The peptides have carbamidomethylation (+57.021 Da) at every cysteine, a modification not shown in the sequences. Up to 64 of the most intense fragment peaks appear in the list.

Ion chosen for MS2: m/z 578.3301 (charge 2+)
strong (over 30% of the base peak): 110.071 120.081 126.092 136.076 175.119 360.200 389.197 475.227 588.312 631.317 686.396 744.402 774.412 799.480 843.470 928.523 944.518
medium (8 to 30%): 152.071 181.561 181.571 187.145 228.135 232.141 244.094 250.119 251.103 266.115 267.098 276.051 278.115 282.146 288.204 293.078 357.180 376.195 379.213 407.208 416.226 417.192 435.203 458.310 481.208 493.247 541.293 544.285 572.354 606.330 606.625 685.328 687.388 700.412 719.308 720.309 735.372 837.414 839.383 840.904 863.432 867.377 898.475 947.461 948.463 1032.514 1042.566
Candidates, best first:
* INELNNK(ac)LR (very strong)
Molecular formula: C49H86N16O16; Calculated monoisotopic mass: 1154.6408 Da; Intensity explained: 21%; Organism: Saccharomyces cerevisiae; Observed mass: 1154.646 Da
Annotation:
mz,ion
126.09,Imm-K(ac)-NH3
175.12,y1
228.14,b2
288.20,y2
357.18,b3
458.31,y3
572.35,y4
686.40,y5
799.48,y6
928.52,y7
1042.57,y8

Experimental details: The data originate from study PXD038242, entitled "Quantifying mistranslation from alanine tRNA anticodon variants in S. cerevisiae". Source species: Saccharomyces cerevisiae. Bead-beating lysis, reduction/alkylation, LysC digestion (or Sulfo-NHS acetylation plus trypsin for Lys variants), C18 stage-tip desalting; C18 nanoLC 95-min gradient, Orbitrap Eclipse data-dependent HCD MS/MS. Digestion of the proteins employed trypsin. Measured on Orbitrap Eclipse (HCD).